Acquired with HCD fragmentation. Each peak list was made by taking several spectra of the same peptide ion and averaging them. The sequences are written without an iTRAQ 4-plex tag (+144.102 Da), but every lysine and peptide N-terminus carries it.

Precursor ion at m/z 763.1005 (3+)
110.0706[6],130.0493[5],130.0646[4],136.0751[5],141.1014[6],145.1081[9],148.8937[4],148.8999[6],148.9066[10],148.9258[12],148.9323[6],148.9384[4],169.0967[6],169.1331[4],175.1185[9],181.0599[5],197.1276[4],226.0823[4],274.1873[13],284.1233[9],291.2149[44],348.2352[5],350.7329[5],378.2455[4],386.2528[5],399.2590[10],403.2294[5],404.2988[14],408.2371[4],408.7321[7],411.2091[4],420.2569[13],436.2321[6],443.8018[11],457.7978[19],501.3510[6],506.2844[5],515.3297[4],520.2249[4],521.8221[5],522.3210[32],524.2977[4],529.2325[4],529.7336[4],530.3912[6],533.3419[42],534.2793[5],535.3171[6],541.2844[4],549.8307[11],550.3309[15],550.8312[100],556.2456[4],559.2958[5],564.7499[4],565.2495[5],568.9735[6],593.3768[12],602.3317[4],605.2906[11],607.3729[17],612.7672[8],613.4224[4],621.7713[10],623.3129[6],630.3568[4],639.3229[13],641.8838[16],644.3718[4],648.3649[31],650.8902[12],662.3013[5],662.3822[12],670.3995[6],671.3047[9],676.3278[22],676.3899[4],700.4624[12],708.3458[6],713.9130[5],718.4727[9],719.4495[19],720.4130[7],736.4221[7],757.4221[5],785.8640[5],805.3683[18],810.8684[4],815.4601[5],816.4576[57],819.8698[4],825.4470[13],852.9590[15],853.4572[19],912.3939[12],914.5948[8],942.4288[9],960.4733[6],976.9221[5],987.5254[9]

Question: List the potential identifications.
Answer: LKTSPVEGLSGNPADLEK
Est. probability: 99%

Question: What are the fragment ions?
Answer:
int(PA-CO): 141.1014
whole tag: 145.1081
int(PA): 169.0967
int(PV-CO): 169.1331
int(PV): 197.1276
y1-NH3: 274.1873
int(PAD): 284.1233
y1: 291.2149
b4-H2O^2: 350.7329
b5-H2O^2: 399.2590
y2-NH3: 403.2294
y6^2: 408.7321
y2: 420.2569
b6^2: 457.7978
y3-H2O: 515.3297
b7^2: 522.3210
b2: 530.3912
y3: 533.3419
b8^2: 550.8312
b9^2: 607.3729
b3-H2O: 613.4224
y4-H2O: 630.3568
b10-H2O^2: 641.8838
y4: 648.3649
b10^2: 650.8902
b11-H2O^2: 670.3995
b4-H2O: 700.4624
b4: 718.4727
b12^2: 736.4221
prec-NH3^3: 757.4221
y6: 816.4576
b6: 914.5948
y8: 987.5254

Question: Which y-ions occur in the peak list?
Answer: y1, y2, y3, y4, y6 and y8.

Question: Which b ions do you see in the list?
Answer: b2, b4, b6, b7, b8, b9, b10 and b12.

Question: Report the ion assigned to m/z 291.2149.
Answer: m/z 291.2149 = y1; the last residue (K), charge 1+.